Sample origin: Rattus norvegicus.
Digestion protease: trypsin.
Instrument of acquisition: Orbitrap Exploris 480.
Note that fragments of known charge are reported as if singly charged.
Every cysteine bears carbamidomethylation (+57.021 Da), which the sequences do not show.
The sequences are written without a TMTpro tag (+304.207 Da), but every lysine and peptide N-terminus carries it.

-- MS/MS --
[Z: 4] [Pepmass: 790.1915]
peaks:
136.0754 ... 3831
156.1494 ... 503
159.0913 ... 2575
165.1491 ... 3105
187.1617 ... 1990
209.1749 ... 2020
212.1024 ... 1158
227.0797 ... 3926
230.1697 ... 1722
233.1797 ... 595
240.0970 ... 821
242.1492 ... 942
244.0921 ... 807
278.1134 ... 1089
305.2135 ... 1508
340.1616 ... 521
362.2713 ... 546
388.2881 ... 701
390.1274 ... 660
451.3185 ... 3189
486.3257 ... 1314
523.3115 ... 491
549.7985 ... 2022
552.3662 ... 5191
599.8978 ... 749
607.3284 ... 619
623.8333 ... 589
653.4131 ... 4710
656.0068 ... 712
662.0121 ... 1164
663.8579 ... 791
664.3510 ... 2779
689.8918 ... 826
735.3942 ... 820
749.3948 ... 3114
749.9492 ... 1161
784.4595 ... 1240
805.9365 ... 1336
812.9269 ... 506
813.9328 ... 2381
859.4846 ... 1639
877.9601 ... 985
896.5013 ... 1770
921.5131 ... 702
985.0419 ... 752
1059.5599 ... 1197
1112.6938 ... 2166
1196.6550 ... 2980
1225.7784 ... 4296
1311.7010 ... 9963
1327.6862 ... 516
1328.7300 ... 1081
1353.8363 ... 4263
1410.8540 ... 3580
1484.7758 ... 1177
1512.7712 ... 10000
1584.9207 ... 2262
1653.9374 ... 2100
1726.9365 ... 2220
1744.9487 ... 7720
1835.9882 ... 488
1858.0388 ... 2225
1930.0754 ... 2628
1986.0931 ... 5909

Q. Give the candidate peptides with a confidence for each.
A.
* IKDFLQGSSCIAGIYNETTK [99%]

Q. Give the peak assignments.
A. 136.0754 -> imm. Y | 242.1492 -> int LQ | 244.0921 -> int NE | 278.1134 -> int YN | 305.2135 -> cleaved tag | 451.3185 -> y1 | 552.3662 -> y2 | 653.4131 -> y3 | 896.5013 -> y5 | 985.0419 -> b13-NH3 2+ | 1059.5599 -> y6 | 1112.6938 -> b4 | 1225.7784 -> b5 | 1353.8363 -> b6 | 1410.8540 -> b7 | 1584.9207 -> b9 | 1726.9365 -> b10-H2O | 1744.9487 -> b10 | 1858.0388 -> b11 | 1986.0931 -> b13

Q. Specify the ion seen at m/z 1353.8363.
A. At m/z 1353.8363: b6, corresponding to the first 6 residues (IKDFLQ), charge 1+.

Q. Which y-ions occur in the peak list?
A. y1, y2, y3, y5 and y6.

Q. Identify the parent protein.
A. Desmoplakin (Dsp, F1LMV6), residues 2257 to 2276.

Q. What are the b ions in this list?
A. b4, b5, b6, b7, b9, b10, b11 and b13.